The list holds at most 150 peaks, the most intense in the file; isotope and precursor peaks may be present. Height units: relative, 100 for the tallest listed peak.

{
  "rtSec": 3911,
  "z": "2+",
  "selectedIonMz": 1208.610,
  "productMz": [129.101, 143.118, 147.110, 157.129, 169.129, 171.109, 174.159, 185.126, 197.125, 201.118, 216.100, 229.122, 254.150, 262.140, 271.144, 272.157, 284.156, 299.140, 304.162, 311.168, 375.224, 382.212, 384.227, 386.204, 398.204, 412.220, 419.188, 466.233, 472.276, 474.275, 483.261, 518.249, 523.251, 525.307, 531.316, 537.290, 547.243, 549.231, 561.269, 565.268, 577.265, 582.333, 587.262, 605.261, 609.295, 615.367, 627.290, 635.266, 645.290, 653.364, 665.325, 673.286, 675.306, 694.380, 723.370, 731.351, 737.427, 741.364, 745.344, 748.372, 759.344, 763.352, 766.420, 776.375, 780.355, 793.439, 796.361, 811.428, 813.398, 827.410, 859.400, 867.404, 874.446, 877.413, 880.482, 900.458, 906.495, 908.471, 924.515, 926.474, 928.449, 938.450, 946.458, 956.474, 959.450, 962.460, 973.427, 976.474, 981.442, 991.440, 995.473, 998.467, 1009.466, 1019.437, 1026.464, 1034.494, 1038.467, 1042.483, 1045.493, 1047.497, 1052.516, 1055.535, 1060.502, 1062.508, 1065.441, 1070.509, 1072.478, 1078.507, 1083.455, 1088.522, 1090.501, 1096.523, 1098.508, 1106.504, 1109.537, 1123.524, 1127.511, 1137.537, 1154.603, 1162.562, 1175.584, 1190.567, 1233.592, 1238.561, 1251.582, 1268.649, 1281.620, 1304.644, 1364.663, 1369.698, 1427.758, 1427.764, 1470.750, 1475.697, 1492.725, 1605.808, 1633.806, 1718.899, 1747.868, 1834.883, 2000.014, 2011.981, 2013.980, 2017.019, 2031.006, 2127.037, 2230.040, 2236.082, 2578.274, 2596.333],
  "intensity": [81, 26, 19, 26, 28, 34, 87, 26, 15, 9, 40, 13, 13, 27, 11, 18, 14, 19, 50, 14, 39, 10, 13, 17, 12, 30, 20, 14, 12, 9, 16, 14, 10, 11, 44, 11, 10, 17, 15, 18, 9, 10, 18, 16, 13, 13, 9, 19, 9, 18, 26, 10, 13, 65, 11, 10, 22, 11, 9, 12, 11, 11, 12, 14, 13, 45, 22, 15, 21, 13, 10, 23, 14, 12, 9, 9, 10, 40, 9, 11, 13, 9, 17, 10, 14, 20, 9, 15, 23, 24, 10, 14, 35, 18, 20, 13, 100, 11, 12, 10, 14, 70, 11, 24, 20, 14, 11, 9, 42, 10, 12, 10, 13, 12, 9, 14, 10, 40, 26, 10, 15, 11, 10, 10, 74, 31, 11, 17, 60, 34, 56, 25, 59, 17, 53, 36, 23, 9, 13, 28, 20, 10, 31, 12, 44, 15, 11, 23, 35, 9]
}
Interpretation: ALSQPSNLLQLNVGNAMFVDER (prob. 90%)
Modifications: none
Formula: C104H170N30O34S
Monoisotopic mass: 2415.2216 Da
Residues the ladder does not order: A1-L2, P5-N7, E21-R22
Marked peaks: [(185.126, "b2"), (254.150, "b3-H2O"), (272.157, "b3"), (304.162, "y2"), (382.212, "b4-H2O"), (384.227, "internal LNVG"), (412.220, "internal PSNL"), (419.188, "y3"), (518.249, "y4"), (525.307, "internal PSNLL"), (653.364, "internal PSNLLQ"), (665.325, "y5"), (796.361, "y6"), (811.428, "b8"), (867.404, "y7"), (906.495, "b9-H2O"), (924.515, "b9"), (981.442, "y8"), (1038.467, "y9"), (1137.537, "y10"), (1251.582, "y11"), (1364.663, "y12"), (1475.697, "y13-NH3"), (1492.725, "y13"), (1605.808, "y14"), (1718.899, "y15"), (2000.014, "y18-NH3"), (2017.019, "y18"), (2127.037, "y19-H2O")]

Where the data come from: Cleavage enzyme: trypsin.